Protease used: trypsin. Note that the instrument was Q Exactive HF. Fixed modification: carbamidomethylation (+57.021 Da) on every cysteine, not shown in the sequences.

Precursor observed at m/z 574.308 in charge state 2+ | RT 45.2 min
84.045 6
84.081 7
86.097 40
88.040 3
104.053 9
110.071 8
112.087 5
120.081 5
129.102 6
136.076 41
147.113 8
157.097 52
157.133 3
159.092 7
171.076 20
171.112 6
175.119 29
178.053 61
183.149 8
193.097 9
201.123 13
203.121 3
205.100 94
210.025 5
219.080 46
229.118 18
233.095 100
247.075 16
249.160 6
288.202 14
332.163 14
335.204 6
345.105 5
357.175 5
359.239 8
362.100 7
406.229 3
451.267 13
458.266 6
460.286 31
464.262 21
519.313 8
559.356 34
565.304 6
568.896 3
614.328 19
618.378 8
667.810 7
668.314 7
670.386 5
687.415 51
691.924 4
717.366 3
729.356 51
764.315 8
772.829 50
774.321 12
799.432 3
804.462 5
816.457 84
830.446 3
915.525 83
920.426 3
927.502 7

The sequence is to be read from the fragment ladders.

Given a precursor m/z of 574.308 and a charge of 2+, the neutral mass equals 1146.601 Da.

Series: y; read from: C-terminus; start: water plus a proton (19.018):
y1 175.119: +156.101 = R
y2 288.202: +113.083 = L/I
y3 359.239: +71.037 = A
y4 460.286: +101.047 = T
y5 559.356: +99.070 = V
y6 687.415: +128.059 = Q
y7 816.457: +129.042 = E
y8 915.525: +99.068 = V
How far from the last y ion to MH+? 232.08 = maybe M + T; order not shown

b series | from N-terminus | start H+ (1.007):
b2 233.095: +232.088 = maybe M + T; order not shown
b3 332.163: +99.068 = V

From these steps alone: <232.088>VEQVTALR. Each L may be isoleucine.

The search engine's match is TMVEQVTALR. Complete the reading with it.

TM accounts for the 232.088 gap (calc. 232.088).
Calculated mass 1146.607 Da; observed 1146.601 Da.

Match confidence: 0.90
Fragment ions: 84.045: imm(E-H2O), 86.097: imm(L/I), 104.053: imm(M), 112.087: imm(R-NH3), 175.119: y1, 201.123: internal VT, 205.100: a2, 229.118: internal VE, 233.095: b2, 288.202: y2, 332.163: b3, 335.204: y6-H2O++, 357.175: internal VEQ, 359.239: y3, 458.266: y8++, 460.286: y4, 559.356: y5, 565.304: parent-H2O++, 670.386: y6-NH3, 687.415: y6, 799.432: y7-NH3, 816.457: y7, 915.525: y8